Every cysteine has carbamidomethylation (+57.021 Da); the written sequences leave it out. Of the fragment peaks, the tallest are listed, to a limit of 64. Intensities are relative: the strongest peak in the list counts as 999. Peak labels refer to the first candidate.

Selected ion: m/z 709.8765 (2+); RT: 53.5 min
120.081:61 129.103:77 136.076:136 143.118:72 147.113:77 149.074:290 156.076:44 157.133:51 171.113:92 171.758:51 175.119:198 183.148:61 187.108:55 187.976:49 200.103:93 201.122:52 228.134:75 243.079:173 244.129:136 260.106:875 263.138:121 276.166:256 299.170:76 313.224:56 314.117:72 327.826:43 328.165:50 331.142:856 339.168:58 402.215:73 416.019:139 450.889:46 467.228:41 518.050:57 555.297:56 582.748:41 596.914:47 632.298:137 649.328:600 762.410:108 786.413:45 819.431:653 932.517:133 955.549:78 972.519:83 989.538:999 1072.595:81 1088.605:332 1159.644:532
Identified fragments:
m/z 175.119: y1 +R
m/z 276.166: y2 +T
m/z 649.328: y5 +PFE
m/z 762.410: y6 +L
m/z 819.431: y7 +G
m/z 932.517: y8 +L
m/z 989.538: y9 +G
m/z 1088.605: y10 +V
m/z 1159.644: y11 +A
m/z 260.106: b2 +MQ
m/z 331.142: b3 +A
m/z 632.298: y5-NH3
m/z 972.519: y9-NH3
m/z 243.079: b2-NH3
m/z 314.117: b3-NH3
m/z 143.118: AV-CO internal
m/z 171.113: AV internal
m/z 200.103: QA internal
m/z 228.134: AVG internal
m/z 299.170: QAV internal
m/z 120.081: immonium F
Proposed peptide: MQAVGLGLPFETR
How sure: confident, 99%
Alternative assignments: none
PTMs: none
Calculated mass: 1417.7388 Da
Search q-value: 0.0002
Neutral mass: 1417.738 Da
Order not fixed by the main ion series: M1-Q2, P9-E11

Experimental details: Protease: trypsin. MS2 spectra: HCD, acquired on Q Exactive.